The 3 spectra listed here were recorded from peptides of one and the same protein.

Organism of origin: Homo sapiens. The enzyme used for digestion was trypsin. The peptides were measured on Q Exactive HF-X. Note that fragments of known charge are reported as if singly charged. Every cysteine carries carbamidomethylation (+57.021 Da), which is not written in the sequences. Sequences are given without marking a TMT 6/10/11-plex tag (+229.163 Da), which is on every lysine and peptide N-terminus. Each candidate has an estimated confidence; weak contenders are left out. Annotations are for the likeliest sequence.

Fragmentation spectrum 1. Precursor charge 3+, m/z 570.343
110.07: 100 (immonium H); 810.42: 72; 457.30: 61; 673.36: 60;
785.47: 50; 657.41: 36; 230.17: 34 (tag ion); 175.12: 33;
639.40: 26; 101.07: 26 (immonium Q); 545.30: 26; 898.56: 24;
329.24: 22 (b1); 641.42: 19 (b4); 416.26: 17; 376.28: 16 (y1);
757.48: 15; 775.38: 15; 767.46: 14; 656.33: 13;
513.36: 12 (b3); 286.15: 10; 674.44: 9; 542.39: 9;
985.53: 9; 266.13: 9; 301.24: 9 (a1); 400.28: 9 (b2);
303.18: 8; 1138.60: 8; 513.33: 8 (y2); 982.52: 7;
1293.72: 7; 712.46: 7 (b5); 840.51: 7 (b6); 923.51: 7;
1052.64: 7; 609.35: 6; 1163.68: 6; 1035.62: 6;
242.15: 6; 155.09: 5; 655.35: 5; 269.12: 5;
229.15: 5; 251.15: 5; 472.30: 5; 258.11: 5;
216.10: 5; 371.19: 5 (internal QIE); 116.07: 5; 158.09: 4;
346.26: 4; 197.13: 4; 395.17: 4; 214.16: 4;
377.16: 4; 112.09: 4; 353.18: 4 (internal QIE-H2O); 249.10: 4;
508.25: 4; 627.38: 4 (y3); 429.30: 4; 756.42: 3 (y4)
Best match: VALQAQIENHK 0.99

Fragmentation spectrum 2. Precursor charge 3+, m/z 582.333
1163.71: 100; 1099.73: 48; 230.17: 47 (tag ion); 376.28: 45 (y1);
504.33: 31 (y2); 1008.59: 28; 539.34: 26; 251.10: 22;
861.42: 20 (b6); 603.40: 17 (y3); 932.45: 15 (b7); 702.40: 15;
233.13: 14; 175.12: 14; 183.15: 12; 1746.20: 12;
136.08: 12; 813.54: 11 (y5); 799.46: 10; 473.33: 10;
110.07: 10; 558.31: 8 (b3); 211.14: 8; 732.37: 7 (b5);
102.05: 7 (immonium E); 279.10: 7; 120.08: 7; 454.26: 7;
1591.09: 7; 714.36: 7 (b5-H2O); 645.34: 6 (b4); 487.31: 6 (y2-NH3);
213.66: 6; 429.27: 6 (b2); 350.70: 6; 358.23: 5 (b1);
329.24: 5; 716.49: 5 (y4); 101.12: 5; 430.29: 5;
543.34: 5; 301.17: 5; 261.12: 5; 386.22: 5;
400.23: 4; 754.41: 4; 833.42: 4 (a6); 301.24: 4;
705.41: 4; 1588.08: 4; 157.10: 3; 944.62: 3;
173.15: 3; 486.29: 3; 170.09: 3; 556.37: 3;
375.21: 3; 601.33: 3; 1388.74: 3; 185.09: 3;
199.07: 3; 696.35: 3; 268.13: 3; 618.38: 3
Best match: QAESSEAPLVQK 0.99

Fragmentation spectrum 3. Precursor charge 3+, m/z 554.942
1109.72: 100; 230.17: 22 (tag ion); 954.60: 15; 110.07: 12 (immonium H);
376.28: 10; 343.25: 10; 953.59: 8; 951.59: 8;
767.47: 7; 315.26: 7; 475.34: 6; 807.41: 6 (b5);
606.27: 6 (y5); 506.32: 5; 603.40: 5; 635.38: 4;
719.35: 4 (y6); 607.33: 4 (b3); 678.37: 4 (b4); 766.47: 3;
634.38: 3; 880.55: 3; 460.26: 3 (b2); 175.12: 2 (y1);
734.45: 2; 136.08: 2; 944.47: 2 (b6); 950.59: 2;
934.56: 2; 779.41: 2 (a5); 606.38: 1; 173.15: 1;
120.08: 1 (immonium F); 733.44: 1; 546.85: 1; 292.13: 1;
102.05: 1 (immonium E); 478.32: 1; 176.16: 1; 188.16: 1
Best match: TEFAEHLGEMNR 0.99

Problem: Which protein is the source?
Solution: Nesprin-2 (SYNE2, Q8WXH0).